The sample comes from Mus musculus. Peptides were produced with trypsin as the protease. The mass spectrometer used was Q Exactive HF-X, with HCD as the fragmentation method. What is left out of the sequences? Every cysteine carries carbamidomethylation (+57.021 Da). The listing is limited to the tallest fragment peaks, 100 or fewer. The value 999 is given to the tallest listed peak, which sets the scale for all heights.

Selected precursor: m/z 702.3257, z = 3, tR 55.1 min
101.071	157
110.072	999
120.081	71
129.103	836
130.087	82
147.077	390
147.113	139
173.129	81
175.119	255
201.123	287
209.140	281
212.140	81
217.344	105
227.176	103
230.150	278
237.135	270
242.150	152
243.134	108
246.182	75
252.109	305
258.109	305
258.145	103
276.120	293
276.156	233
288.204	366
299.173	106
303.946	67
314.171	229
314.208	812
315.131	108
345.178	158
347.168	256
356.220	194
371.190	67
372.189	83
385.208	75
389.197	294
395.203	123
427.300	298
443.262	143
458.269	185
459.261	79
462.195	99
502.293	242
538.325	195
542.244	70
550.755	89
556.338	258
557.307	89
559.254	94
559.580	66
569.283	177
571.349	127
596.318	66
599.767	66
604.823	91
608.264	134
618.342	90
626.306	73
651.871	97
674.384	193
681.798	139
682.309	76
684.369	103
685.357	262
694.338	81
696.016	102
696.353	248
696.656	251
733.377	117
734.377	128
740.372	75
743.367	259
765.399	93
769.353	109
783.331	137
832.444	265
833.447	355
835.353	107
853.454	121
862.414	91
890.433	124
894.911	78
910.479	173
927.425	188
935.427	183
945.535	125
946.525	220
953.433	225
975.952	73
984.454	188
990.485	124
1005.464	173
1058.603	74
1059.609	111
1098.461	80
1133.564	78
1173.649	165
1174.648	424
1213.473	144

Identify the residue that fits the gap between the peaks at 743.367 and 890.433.
The two peaks differ by 147.066; this matches phenylalanine (F), residue mass 147.068.

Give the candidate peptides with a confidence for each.
* HNGPENWHKDFPIAN(deam)GDR (99%)

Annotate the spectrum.
110.072 = immonium H | 120.081 = immonium F | 175.119 = y1+ | 252.109 = b2+ | 347.168 = y3+ | 372.189 = y7++ | 462.195 = y4+ | 542.244 = b9-NH3++ | 550.755 = b9++ | 608.264 = b10++ | 681.798 = b11++ | 696.656 = p-NH3+++ | 743.367 = y7+ | 835.353 = b7+ | 890.433 = y8+ | 927.425 = y16++ | 984.454 = y17++ | 1005.464 = y9+ | 1133.564 = y10+

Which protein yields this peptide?
Carbonic anhydrase 2 (Ca2, P00920), residues 10 to 27 (other genes whose proteins hold it: 1).